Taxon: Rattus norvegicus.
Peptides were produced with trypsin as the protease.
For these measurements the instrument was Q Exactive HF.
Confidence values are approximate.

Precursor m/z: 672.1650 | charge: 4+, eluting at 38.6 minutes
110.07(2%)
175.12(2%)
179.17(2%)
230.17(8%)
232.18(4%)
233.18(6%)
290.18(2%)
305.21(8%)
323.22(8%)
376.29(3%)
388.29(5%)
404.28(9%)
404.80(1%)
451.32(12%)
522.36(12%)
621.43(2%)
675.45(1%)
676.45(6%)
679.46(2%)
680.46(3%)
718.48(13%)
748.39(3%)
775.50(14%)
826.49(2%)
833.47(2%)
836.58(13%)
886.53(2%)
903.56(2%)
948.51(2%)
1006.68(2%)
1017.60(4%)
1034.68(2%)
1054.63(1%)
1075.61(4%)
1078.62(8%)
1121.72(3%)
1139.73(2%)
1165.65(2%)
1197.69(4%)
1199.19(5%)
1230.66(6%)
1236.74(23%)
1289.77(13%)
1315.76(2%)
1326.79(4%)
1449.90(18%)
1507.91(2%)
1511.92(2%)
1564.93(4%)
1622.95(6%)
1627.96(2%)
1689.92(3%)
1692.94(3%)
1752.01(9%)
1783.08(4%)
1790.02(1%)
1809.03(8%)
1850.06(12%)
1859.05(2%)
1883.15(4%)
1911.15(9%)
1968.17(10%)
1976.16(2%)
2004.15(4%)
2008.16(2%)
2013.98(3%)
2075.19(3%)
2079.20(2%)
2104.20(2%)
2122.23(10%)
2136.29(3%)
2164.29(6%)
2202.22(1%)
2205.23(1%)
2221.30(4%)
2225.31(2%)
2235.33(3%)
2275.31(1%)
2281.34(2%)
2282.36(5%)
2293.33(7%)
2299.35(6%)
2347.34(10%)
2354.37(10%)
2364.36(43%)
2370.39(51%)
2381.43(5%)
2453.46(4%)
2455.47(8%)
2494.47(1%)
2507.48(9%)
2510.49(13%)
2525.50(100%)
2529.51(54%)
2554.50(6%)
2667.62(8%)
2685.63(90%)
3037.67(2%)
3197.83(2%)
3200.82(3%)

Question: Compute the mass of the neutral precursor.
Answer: First m/z − 1.00728, then × 4: 2684.631 Da.

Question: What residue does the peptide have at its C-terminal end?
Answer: Lysine, symbol K.

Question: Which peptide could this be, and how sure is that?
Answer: [TMTpro]-VK[TMTpro]PTSDK[TMTpro]NQGPVAK[TMTpro]
ID confidence: near certain, 99%

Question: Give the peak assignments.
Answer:
y1 451.32
y2 522.36
y3 621.43
y4 718.48
y5 775.50
y6 903.56
y7 1017.60
y8 1449.90
y9 1564.93
y10²⁺ 826.49
y12 1850.06
y13 2282.36
b1 404.28
b2 836.58
b4 1034.68
b5 1121.72
b6 1236.74
b8 1783.08
b9 1911.15
b10 1968.17
b12 2164.29
b13 2235.33
y6-NH3 886.53
a1 376.29
a4 1006.68
a9 1883.15
a12 2136.29
p 2685.63
internal PTSDK[TMTpro] 833.47
tag ion 305.21